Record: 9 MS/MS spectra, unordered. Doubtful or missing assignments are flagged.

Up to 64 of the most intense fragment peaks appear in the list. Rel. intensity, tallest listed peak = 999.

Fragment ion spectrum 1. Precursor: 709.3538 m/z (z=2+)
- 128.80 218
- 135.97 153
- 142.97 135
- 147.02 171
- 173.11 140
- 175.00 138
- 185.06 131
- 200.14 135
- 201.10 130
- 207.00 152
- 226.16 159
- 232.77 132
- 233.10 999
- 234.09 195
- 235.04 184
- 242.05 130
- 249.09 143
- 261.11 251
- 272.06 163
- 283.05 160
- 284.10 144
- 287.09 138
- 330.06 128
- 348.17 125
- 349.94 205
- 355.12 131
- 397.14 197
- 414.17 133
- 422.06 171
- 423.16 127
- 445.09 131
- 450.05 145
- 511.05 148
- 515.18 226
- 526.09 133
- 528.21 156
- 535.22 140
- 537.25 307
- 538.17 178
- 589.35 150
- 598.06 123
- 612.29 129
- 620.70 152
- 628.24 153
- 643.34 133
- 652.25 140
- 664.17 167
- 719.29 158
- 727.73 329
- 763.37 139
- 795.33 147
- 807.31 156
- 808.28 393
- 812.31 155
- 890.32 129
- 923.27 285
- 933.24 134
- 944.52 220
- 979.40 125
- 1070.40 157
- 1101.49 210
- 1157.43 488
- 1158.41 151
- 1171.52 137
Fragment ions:
- 147.02: y1 +K
- 423.16: y3 +YL
- 537.25: y4 +N
- 652.25: y5 +N[Deamidated]
- 355.12: y6 2+ +G
- 808.28: y7 +V
- 923.27: y8 +D
- 1070.40: y9 +F
- 1157.43: y10 +S
- 261.11: b2 +FI
- 348.17: b3 +S
- 242.05: y2-H2O
- 330.06: b3-H2O
- 233.10: a2
- 135.97: imm Y
Assignment: FISFDVGN[Deamidated]NYLK (0.60); FISFDVGNN[Deamidated]YLK (0.40)
Same sequence; the site is what is uncertain.

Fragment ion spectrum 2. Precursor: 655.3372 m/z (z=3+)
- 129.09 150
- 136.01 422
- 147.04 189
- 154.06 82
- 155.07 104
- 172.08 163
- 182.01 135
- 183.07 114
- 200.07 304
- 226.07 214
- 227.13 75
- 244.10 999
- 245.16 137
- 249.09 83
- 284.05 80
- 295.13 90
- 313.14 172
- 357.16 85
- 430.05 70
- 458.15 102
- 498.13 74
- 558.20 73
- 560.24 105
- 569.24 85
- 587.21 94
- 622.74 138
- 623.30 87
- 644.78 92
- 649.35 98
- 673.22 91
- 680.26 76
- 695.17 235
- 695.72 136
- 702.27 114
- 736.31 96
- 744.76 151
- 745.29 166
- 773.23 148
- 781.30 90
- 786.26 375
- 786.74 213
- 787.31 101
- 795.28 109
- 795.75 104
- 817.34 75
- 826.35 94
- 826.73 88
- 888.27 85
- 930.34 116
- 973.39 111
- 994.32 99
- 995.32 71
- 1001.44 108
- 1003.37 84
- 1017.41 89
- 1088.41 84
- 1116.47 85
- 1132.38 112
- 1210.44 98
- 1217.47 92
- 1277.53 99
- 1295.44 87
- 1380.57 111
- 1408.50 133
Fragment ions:
- 147.04: y1 +K
- 244.10: y2 +P
- 357.16: y3 +I
- 430.05: y8 2+
- 622.74: y11 2+ +DRD
- 680.26: y12 2+ +N[Deamidated]
- 826.35: y14 2+ +YE
- 200.07: b2 +QA
- 313.14: b3 +L
- 129.09: y1-H2O
- 226.07: y2-H2O
- 182.01: b2-H2O
- 295.13: b3-H2O
- 587.21: b5-H2O
- 702.27: b6-H2O
- 1088.41: b9-H2O
- 644.78: b11-H2O 2+
- 795.28: b14-H2O 2+
- 172.08: a2
- 458.15: y4 or b4-H2O
- 744.76: y13 2+ or b13-H2O 2+
- 973.39: b8-H2O or y9
- 649.35: p-H2O 3+
- 136.01: imm Y
Assignment: QALYEN[Deamidated]DRDSITVTIPK (0.70); QALYENDR[Deamidated]DSITVTIPK (0.15)
Same sequence; the site is what is uncertain.

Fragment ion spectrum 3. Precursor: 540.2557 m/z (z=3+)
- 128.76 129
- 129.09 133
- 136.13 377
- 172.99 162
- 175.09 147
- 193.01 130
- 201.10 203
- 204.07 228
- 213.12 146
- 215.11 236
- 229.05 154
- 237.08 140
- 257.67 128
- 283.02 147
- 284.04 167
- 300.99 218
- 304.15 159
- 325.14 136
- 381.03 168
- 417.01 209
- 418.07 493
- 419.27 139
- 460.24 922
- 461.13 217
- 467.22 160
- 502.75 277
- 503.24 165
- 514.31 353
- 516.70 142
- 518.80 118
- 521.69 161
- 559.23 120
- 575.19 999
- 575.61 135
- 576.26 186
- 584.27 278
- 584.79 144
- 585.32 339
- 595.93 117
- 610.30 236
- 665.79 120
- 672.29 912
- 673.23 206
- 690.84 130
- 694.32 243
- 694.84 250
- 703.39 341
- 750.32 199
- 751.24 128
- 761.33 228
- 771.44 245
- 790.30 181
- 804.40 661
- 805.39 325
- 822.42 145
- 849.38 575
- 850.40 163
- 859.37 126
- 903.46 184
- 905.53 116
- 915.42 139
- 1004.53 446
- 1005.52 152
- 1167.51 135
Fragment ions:
- 175.09: y1 +R
- 304.15: y2 +E
- 460.24: y4 +GV
- 575.19: y5 +N[Deamidated]
- 703.39: y6 +K
- 804.40: y7 +T
- 903.46: y8 +V
- 1004.53: y9 +T
- 502.75: y9 2+
- 1167.51: y10 +Y
- 584.27: y10 2+
- 665.79: y11 2+ +Y
- 694.84: y12 2+ +G
- 204.07: a2
- 136.13: imm Y
- 461.13: y4 isotope
- 805.39: y7 isotope
- 1005.52: y9 isotope
Assignment: AC[Carbamidomethyl]GYYTVTKN[Deamidated]GVER (0.98)
Mods: carbamidomethylation on C2 and deamidation on N10; Elemental formula: C69H107N19O24S; Bonds covered: 11 of 13

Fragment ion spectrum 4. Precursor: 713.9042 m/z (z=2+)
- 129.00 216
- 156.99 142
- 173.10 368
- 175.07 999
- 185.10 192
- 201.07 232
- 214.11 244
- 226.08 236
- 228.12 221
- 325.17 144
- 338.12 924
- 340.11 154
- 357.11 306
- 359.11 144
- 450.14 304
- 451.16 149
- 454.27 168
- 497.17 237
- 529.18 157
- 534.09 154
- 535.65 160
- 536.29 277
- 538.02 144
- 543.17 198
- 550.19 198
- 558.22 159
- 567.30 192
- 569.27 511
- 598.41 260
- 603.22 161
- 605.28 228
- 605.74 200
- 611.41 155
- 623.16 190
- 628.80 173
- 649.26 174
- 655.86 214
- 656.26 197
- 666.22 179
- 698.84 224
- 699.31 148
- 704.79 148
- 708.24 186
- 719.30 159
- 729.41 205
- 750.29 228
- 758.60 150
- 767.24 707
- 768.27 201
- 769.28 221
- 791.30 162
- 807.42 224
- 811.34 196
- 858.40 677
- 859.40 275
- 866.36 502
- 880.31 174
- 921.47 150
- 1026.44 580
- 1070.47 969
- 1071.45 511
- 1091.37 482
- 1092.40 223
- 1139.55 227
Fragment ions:
- 175.07: y1 +R
- 529.18: y4 +QII
- 729.41: y6 +IS
- 858.40: y7 +E
- 1070.47: y9 +PD
- 201.07: b2 +SI
- 357.11: b3 +R
- 454.27: b4 +P
- 569.27: b5 +D
- 811.34: b7 +EI
- 450.14: b8 2+ +S
- 1026.44: b9 +Q
- 1139.55: b10 +I
- 156.99: y1-H2O
- 340.11: b3-NH3
- 880.31: b8-H2O
- 173.10: a2
- 704.79: p-H2O 2+
- 859.40: y7 isotope
- 1071.45: y9 isotope
Assignment: SIRPDEISQIIR (0.99)
Mods: none; Elemental formula: C61H107N19O20; Bonds covered: 10 of 11

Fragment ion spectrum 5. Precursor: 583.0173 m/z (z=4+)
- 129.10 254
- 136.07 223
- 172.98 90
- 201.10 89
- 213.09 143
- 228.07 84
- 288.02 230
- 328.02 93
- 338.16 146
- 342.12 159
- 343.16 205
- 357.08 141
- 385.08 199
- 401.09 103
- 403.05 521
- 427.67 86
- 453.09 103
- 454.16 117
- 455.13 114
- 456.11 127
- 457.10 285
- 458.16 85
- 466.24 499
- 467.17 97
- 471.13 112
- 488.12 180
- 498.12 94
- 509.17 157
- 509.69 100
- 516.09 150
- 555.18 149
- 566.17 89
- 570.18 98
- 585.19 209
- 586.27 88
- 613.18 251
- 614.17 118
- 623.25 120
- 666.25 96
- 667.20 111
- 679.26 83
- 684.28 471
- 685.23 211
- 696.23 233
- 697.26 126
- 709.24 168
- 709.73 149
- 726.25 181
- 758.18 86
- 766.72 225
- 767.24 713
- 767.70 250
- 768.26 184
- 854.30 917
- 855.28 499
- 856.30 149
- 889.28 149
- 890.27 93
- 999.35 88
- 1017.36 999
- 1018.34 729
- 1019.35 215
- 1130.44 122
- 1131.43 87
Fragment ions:
- 466.24: y3 +YRK
- 696.23: y5 +DD
- 767.24: y6 +A
- 854.30: y7 +S
- 427.67: y7 2+
- 1017.36: y8 +Y
- 509.17: y8 2+
- 1130.44: y9 +I
- 623.25: y10 2+ +D
- 709.24: y12 2+ +GD
- 766.72: y13 2+ +N[Deamidated]
- 228.07: b2 +VK
- 343.16: b3 +D
- 555.18: b5 +PD
- 684.28: b6 +E
- 679.26: y5-NH3
- 999.35: y8-H2O
- 666.25: b6-H2O
- 667.20: b6-NH3
- 136.07: imm Y
- 467.17: y3 isotope
- 685.23: b6 isotope
- 697.26: y5 isotope
- 855.28: y7 isotope
- 1018.34: y8 isotope
- 1131.43: y9 isotope
Assignment: VKDPDELN[Deamidated]GDDIYSADDYRK (0.90)
Mods: deamidation on N8; Elemental formula: C99H149N25O40; Bonds covered: 13 of 19

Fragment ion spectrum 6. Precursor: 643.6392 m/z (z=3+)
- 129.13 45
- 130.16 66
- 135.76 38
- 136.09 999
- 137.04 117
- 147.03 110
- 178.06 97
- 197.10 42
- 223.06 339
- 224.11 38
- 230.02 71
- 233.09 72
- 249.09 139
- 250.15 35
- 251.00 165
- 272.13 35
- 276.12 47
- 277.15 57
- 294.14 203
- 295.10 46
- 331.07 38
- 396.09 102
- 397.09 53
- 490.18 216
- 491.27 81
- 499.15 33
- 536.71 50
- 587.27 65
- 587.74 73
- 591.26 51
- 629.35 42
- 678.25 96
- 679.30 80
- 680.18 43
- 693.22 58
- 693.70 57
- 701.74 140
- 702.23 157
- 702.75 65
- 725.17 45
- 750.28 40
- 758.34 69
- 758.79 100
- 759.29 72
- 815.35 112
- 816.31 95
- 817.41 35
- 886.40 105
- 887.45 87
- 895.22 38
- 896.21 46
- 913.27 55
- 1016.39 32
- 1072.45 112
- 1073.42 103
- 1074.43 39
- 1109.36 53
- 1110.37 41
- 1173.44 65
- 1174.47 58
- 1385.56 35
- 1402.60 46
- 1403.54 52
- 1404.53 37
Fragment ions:
- 147.03: y1 +K
- 294.14: y2 +F
- 197.10: y3 2+ +V
- 490.18: y4 +P
- 591.26: y5 +T
- 678.25: y6 +S
- 815.35: y7 +H
- 886.40: y8 +A
- 1072.45: y10 +GE
- 536.71: y10 2+
- 1173.44: y11 +T
- 587.74: y11 2+
- 1402.60: y13 +NN[Deamidated]
- 702.23: y13 2+
- 758.79: y14 2+ +L
- 251.00: b2 +YS
- 276.12: y2-H2O
- 277.15: y2-NH3
- 1385.56: y13-NH3
- 233.09: b2-H2O
- 396.09: b3-H2O
- 223.06: a2
- 136.09: imm Y
- 491.27: y4 isotope
- 1174.47: y11 isotope
Assignment: YSYLNN[Deamidated]TGEAHSTPVFK (0.55); YSYLN[Deamidated]NTGEAHSTPVFK (0.35)
Same sequence; the site is what is uncertain.

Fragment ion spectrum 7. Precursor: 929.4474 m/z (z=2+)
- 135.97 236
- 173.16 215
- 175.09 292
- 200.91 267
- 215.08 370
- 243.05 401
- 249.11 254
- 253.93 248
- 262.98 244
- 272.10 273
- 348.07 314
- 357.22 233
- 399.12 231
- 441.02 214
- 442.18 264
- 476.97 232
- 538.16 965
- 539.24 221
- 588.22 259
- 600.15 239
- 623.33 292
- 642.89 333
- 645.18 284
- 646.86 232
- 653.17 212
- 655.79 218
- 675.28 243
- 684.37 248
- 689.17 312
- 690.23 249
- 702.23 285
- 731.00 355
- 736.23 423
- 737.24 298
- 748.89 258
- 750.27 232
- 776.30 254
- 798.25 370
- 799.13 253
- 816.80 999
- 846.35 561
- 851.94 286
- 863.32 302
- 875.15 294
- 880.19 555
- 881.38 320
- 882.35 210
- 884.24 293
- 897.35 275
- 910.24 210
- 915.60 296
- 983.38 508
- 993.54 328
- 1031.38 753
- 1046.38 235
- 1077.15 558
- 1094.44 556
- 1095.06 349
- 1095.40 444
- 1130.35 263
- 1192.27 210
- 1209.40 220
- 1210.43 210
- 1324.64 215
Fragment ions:
- 175.09: y1 +R
- 538.16: y4 +SFE
- 653.17: y5 +N[Deamidated]
- 880.19: y7 +IN
- 993.54: y8 +I
- 1094.44: y9 +T
- 1209.40: y10 +D
- 200.91: b2 +TV
- 348.07: b3 +F
- 750.27: y6-NH3
- 863.32: y7-NH3
- 173.16: a2
- 736.23: a7
- 539.24: y4 isotope
- 881.38: y7 isotope
- 1210.43: y10 isotope
Assignment: TVFETADTIINN[Deamidated]SFER (0.95)
Mods: deamidation on N12; Elemental formula: C81H124N20O30; Bonds covered: 9 of 15

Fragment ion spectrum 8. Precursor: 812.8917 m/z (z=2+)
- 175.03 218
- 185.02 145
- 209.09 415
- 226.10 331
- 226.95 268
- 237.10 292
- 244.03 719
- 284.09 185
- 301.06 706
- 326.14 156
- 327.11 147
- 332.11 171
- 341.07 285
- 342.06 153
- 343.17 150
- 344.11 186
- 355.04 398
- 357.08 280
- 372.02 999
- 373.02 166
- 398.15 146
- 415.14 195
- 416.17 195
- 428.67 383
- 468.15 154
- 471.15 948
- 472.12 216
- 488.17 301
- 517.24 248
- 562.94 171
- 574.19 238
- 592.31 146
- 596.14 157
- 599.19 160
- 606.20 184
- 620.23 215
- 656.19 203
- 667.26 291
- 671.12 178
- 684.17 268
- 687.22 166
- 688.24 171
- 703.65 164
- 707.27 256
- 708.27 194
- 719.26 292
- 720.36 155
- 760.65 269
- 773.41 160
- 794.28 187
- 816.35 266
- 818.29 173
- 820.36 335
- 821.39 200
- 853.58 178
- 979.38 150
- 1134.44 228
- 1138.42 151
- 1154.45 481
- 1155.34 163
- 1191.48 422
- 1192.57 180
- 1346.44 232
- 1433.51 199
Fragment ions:
- 667.26: y6
- 1154.45: y10
- 244.03: b2 +NE
- 301.06: b3 +G
- 372.02: b4 +A
- 209.09: y2-H2O
- 357.08: y3-NH3
- 226.10: b2-H2O
- 284.09: b3-NH3
- 355.04: b4-NH3
- 794.28: b8-NH3
- 344.11: a4
- 471.15: y4 or b5
- 373.02: b4 isotope
- 1155.34: y10 isotope
Assignment: NEGAVPQDFPVPFAH (0.99)
Mods: none; Elemental formula: C75H105N19O22; Bonds covered: 5 of 14

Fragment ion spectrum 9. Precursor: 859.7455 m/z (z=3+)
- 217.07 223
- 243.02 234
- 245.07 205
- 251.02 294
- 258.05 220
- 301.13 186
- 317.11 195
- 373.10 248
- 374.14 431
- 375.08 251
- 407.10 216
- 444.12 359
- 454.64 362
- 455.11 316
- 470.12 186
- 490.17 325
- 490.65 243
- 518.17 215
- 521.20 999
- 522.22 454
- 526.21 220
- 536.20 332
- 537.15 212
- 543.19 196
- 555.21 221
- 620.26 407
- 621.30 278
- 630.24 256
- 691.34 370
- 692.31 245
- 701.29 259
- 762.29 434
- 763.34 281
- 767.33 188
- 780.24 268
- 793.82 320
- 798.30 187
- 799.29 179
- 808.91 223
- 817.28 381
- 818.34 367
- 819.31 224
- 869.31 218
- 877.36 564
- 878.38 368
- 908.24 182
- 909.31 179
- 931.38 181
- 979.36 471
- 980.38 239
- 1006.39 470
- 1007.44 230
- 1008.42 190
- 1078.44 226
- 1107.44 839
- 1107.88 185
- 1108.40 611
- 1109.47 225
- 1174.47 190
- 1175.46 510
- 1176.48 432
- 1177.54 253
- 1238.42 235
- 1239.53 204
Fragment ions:
- 317.11: y3 +GLK
- 374.14: y4 +G
- 521.20: y5 +F
- 620.26: y6 +V
- 691.34: y7 +A
- 762.29: y8 +A
- 877.36: y9 +D
- 1006.39: y10 +E
- 1107.44: y11 +T
- 1238.42: y12 +M
- 407.10: b3 +N[Deamidated]YK
- 536.20: b4 +E
- 780.24: b6 +PF
- 454.64: b7 2+ +Q
- 490.17: b8 2+ +A
- 1078.44: b9 +V
- 518.17: b4-H2O
- 251.02: a2
- 908.24: b7 or b16 2+
- 979.36: b8 or b18 2+
- 522.22: y5 isotope
- 878.38: y9 isotope
- 1007.44: y10 isotope
- 1239.53: y12 isotope
Assignment: N[Deamidated]YKEPFQAVSSSMTEDAAVFGGLK (0.95)
Mods: deamidation on N1; Elemental formula: C114H173N27O39S; Bonds covered: 16 of 23

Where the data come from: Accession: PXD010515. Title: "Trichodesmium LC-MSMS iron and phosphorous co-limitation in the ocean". Sample organism: Trichodesmium erythraeum IMS101. Experimental condition: strain: IMS101. Digestion: trypsin. Run on Orbitrap Fusion. MS2 resolution: low (0.5 m/z tolerance).